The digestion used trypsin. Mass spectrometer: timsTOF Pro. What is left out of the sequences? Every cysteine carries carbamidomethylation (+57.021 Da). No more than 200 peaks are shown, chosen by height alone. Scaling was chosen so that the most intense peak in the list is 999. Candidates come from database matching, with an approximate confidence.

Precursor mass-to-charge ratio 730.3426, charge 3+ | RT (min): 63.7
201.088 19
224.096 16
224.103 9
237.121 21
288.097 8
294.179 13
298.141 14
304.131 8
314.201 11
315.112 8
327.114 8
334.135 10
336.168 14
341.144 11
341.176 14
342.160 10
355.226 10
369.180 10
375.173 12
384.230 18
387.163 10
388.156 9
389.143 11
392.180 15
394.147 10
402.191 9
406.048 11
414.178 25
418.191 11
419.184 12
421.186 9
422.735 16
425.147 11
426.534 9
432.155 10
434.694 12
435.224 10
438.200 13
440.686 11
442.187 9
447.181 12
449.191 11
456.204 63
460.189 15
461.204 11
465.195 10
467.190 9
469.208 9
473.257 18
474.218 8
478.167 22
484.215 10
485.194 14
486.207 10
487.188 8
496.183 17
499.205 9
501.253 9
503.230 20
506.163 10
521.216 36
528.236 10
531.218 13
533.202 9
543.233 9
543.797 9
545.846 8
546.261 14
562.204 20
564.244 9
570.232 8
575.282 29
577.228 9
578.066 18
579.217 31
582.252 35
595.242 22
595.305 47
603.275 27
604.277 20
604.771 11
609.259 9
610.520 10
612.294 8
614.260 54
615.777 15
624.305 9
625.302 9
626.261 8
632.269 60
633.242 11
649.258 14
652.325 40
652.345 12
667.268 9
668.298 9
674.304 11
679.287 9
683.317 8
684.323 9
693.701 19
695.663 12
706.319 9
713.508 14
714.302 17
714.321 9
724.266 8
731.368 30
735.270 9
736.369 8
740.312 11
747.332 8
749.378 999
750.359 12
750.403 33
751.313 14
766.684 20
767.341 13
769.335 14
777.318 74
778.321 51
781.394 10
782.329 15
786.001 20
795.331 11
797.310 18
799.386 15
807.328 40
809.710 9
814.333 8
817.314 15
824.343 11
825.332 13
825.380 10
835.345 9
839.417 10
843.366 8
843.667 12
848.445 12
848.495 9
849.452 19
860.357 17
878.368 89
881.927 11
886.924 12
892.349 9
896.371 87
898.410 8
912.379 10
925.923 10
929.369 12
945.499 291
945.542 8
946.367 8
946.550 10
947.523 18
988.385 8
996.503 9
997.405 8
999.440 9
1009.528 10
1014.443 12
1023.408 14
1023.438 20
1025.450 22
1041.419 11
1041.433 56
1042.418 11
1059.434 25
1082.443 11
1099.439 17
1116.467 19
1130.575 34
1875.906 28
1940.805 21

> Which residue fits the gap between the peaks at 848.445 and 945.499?
Delta = 97.054; match: proline (P) (residue mass 97.053).

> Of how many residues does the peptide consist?
20 residues.

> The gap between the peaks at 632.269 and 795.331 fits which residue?
Delta = 163.062; match: tyrosine (Y) (residue mass 163.063).

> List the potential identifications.
#1 AEVCATYTYGQPVPGSVDFK - 99%

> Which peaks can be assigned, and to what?
201.088 b2, 294.179 y2, 392.180 y3-NH3, 456.204 internal PGSVD, 460.189 b4, 473.257 y9++, 496.183 internal CATY, 531.218 b5, 595.305 y5, 603.275 internal PGSVDF, 604.277 a6, 614.260 b6-H2O, 632.269 b6, 652.325 y6, 749.378 y7, 777.318 b7-H2O, 778.321 b7-H2O 13C, 795.331 b7, 848.445 y8, 878.368 b8-H2O, 896.371 b8, 945.499 y9, 1041.433 b9-H2O, 1059.434 b9, 1116.467 b10, 1130.575 y11

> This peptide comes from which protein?
Alpha-2-macroglobulin-like (LOC116038988, A0A8C9XM70, Sander lucioperca), residues 236 to 255 (other genes whose proteins hold it: 8).

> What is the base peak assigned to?
The ion y7 gives the peak at m/z 749.378; it corresponds to the last 7 residues (PGSVDFK), charge 1+.

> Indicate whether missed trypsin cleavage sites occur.
Missed sites: 0.

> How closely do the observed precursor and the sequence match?
Theory gives m/z 730.3455; the error is then -4.0 ppm.